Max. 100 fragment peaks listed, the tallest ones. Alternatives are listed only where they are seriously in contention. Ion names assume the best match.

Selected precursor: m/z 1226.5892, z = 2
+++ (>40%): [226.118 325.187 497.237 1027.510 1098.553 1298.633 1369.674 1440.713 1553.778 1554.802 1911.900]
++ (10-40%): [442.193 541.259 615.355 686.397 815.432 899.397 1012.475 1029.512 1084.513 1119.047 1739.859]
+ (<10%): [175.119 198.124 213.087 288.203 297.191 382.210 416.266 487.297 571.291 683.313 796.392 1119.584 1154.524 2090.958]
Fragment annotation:
- y15, 1440.713
- y10, 1027.510
- internal-PQ, 226.118
- y11, 1098.553
- y13, 1298.633
- y14, 1369.674
- internal-PQVGD, 497.237
- y19, 1911.900
- y16, 1553.778
- internal-PQV, 325.187
- y8, 815.432
- b9, 1012.475
- b4, 442.193
- b8, 899.397
- b5, 541.259
- y17, 1739.859
- y6, 615.355
- y7, 686.397
- y1, 175.119
- internal-PQVGDW, 683.313
- y3, 416.266
- internal-PQVG, 382.210
- y4, 487.297
- y2, 288.203
- internal-DP, 213.087
- internal-PQ-CO, 198.124
Top hit: TDPQVGDWLAAAEAPDEAGAAQLR
Estimated probability: 99%
Mods: none | Chemical formula: C105H162N30O38 | Mass error: -1.1 ppm | Matched intensity: 89% | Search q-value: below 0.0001 | Protein match: Metal-dependent carboxypeptidase (SPO2053, Q5LRS2) | Protein's organism: Ruegeria pomeroyi | Order taken from the database: T1-Q4, G6-D7, A12-E13, P15-D16, G19-A20

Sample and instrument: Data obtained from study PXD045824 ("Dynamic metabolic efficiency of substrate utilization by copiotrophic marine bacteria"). Species listed for the study: Alteromonas macleodii and Ruegeria pomeroyi DSS-3. Recorded for this sample: strain: DSS-3; material: cells; medium: acetate. Digestion: trypsin. Spectra were acquired on Orbitrap Fusion.